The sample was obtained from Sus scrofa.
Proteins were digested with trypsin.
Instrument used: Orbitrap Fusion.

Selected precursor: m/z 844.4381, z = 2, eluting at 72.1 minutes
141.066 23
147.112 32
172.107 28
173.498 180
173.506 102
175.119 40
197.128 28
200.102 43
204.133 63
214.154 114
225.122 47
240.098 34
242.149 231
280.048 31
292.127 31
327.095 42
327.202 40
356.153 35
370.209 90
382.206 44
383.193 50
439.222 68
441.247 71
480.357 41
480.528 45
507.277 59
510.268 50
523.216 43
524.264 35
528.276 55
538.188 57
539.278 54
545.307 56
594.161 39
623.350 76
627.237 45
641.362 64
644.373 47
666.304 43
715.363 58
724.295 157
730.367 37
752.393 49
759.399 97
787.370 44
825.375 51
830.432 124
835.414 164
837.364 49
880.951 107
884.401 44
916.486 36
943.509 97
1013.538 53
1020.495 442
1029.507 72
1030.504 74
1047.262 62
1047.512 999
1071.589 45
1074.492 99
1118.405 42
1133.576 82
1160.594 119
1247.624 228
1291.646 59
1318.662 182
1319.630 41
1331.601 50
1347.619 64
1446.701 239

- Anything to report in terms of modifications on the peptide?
  Yes. What should be reported: carboxymethylation on C14.

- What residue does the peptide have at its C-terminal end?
  K = lysine.

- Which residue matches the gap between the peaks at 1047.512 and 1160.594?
  With a residue mass of 113.084, leucine or isoleucine (L/I) matches the gap of 113.082.

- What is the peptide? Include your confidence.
  LQQASLPLLSNTNC[Carboxymethyl]K
Probability: 0.99
Runners-up: nothing close

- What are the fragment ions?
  [(147.112, "y1"), (172.107, "int. QA-CO"), (200.102, "int. QA"), (214.154, "a2"), (225.122, "b2-NH3"), (242.149, "b2"), (370.209, "b3"), (441.247, "b4"), (510.268, "b5-H2O"), (523.216, "y4"), (524.264, "y9++"), (528.276, "b5"), (623.350, "b6-H2O"), (641.362, "b6"), (715.363, "y13-NH3++"), (724.295, "y6"), (837.364, "y7"), (1029.507, "y9-H2O"), (1030.504, "y9-NH3"), (1047.512, "y9"), (1160.594, "y10"), (1247.624, "y11"), (1318.662, "y12"), (1446.701, "y13")]
Probably mixed in: VLNASAIPEGQFIDSK, 2+, precursor 844.95. Ions: b3 327.202, y9 1020.495, y10 1133.576, y12 1291.646